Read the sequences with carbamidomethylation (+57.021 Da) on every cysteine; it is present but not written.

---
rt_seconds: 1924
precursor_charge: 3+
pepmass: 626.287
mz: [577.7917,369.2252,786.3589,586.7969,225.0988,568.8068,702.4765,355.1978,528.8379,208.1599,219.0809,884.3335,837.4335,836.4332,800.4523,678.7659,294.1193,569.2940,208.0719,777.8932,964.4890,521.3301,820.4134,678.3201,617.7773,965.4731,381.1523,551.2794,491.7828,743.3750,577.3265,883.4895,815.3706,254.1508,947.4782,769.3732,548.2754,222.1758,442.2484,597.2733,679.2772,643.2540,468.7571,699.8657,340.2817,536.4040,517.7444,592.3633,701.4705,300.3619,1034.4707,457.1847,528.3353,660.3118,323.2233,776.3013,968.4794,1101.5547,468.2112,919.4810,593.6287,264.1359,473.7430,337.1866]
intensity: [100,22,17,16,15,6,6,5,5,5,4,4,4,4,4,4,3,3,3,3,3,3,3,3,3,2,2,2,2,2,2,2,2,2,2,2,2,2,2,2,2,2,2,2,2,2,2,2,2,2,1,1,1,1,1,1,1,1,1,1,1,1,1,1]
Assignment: SHS(+79.97)SPSLHQDEAPTTAK(+4.03)
Assignment confidence: 70%
Also possible: SHSS(+79.97)PSLHQDEAPTTAK(+4.03) - 30%
The peaks do not settle the modification site.
Matched peaks, taking the likeliest candidate: 222.1758 = y2 +AK(+4.03), 323.2233 = y3 +T, 521.3301 = y5 +PT, 592.3633 = y6 +A, 836.4332 = y8 +DE, 964.4890 = y9 +Q, 1101.5547 = y10 +H, 551.2794 = y10²⁺, 699.8657 = y13²⁺ +PSL, 743.3750 = y14²⁺ +S, 597.2733 = y16³⁺ +HS(+79.97), 225.0988 = b2 +SH, 776.3013 = b7, 457.1847 = b8²⁺ +H, 643.2540 = b11²⁺ +QDE, 678.7659 = b12²⁺ +A, 473.7430 = y9-H2O²⁺, 777.8932 = y15-H3PO4²⁺, 294.1193 = b3-H3PO4, 381.1523 = b4-H3PO4, 678.3201 = b7-H3PO4, 593.6287 = precursor-H3PO4³⁺, 837.4335 = y8 M+1

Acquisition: The sample was prepared from Homo sapiens. Sample conditions: strain: Jurkat (CD22BBz CAR clone) co-incubated with NALM6; material: cells; time: 15 min co-incubation; extract: phosphopeptides (TiO2 and Fe-NTA enrichment); fraction: high pH fraction 11. Protease for the digest: trypsin. Which instrument and fragmentation? Q Exactive HF-X and HCD.